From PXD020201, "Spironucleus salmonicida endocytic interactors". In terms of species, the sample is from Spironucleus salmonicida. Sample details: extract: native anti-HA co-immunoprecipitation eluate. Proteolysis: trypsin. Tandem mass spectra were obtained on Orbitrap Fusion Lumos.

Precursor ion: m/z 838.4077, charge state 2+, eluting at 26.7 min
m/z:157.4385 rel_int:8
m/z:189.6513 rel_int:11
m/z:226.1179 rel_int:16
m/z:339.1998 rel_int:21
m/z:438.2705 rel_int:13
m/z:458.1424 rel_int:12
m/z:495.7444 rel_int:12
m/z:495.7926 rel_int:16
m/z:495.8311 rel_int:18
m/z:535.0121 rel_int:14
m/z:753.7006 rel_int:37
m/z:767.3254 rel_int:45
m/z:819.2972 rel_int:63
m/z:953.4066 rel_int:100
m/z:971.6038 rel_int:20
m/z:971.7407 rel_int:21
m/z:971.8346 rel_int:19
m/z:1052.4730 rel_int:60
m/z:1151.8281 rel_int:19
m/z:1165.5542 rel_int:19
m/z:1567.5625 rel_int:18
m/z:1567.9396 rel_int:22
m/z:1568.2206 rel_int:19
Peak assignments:
767.3254: y6+
953.4066: y7+
1052.4730: y8+
1165.5542: y9+
339.1998: int PQI
438.2705: int PQIV
Call: VGEPQIVWGENYER, probable
PTMs: none
Molecular formula: C75H110N20O24
Share of listed intensity explained: 43%
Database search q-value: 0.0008
Residues the ladder does not order: V1-Q5, G9-R14